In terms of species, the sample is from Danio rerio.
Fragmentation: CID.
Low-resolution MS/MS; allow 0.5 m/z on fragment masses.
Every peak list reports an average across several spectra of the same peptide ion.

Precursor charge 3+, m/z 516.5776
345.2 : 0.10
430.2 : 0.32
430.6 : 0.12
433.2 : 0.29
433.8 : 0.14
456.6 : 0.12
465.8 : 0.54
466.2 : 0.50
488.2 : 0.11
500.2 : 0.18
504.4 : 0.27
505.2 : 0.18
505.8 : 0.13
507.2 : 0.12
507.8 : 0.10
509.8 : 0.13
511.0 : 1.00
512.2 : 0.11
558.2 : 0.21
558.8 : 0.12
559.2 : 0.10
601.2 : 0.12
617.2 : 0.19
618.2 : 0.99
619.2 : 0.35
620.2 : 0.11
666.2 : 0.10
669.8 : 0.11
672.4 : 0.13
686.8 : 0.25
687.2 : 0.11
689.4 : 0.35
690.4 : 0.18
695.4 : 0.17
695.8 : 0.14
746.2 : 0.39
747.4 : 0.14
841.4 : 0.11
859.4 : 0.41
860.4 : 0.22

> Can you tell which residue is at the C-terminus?
It is lysine (K).

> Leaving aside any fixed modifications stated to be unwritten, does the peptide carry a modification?
No, none.

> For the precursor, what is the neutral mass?
It comes to 1546.711 Da, via (m/z − 1.00728) × 3.

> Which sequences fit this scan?
SAEEAEELANANTAK
Probability correct: 0.99
Other possibilities: none

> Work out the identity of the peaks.
433.2 [y4] | 504.4 [y5] | 618.2 [y6] | 689.4 [y7] | 345.2 [y7(2+)] | 695.4 [y13(2+)] | 488.2 [b5] | 617.2 [b6] | 746.2 [b7] | 859.4 [b8] | 430.2 [b8(2+)] | 465.8 [b9(2+)] | 558.2 [b11(2+)] | 619.2 [y6 M+1] | 690.4 [y7 M+1] | 860.4 [b8 M+1]

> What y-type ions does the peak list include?
y4, y5, y6, y7 and y13.

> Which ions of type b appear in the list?
b5, b6, b7, b8, b9 and b11.